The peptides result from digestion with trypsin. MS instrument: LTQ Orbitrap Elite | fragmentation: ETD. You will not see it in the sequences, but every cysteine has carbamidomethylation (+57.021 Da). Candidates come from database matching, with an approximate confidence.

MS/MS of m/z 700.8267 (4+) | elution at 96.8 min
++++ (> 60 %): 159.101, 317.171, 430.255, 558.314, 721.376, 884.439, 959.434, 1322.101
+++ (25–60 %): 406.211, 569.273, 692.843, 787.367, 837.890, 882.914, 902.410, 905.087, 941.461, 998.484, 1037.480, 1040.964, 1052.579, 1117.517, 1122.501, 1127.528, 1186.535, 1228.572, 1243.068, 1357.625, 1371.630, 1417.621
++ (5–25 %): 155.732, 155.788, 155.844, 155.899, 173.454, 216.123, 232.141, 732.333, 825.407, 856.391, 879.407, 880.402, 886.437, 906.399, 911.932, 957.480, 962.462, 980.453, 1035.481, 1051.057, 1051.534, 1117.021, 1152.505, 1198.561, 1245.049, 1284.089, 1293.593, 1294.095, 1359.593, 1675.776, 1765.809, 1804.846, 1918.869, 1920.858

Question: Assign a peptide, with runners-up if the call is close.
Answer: AYPGYYFTGDGAHRTEGGYYQITGR (0.99)

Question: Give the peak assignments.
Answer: y2 at 232.141, y8 at 957.480, z1 at 159.101, z2 at 216.123, z3 at 317.171, z4 at 430.255, z5 at 558.314, z6 at 721.376, z7 at 884.439, z8 at 941.461, z9 at 998.484, z10 at 1127.528, z11 at 1228.572, z12^2 at 692.843, z15^2 at 825.407, z16^2 at 882.914, z19^2 at 1035.481, z20^2 at 1117.021, z21^2 at 1198.561, z24^3 at 905.087, c4 at 406.211, c5 at 569.273, c6 at 732.333, c7 at 879.407, c8 at 980.453, c9 at 1037.480, c10 at 1152.505, c13 at 1417.621, c14^2 at 787.367, c15^2 at 837.890, c16^2 at 902.410, c18^2 at 959.434, c19^2 at 1040.964, c20^2 at 1122.501, c21^2 at 1186.535, c22^2 at 1243.068, c23^2 at 1293.593, c24^2 at 1322.101, z20^2 M+1 at 1117.517, c23^2 M+1 at 1294.095

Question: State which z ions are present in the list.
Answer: z1, z2, z3, z4, z5, z6, z7, z8, z9, z10, z11, z12, z15, z16, z19, z20, z21 and z24.